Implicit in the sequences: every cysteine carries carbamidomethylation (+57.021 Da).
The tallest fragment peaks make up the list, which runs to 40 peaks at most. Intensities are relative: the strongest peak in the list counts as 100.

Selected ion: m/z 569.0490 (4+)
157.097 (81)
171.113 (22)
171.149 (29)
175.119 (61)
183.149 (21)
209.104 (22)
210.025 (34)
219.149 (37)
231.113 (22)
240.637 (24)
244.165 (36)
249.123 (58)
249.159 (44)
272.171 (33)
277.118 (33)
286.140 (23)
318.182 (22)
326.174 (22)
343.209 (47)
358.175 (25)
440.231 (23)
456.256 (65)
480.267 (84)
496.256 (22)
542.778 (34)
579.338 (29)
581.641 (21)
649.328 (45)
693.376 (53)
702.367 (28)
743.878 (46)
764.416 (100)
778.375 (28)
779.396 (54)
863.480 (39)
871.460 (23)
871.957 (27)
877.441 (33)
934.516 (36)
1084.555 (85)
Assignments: 175.12 = y1 +R, 272.17 = y2 +P, 343.21 = y3 +A, 480.27 = y4 +H, 240.64 = y4^2, 579.34 = y5 +V, 693.38 = y6 +N, 764.42 = y7 +A, 863.48 = y8 +V, 934.52 = y9 +A, 358.18 = b3-18, 318.18 = FVA internal
What it could be: {"VEFVALAHNDDKAVANVHAPR": "90%"}
Mods: none | Precursor error: -1.9 ppm | Matched intensity: 35% | Bonds covered: 9 of 20 | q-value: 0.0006 | Specificity: one end was not made by the enzyme | Stretches of unproven order: V1-K12

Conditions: Digestion enzyme: trypsin. Fragment spectra were generated by HCD and measured on Q Exactive.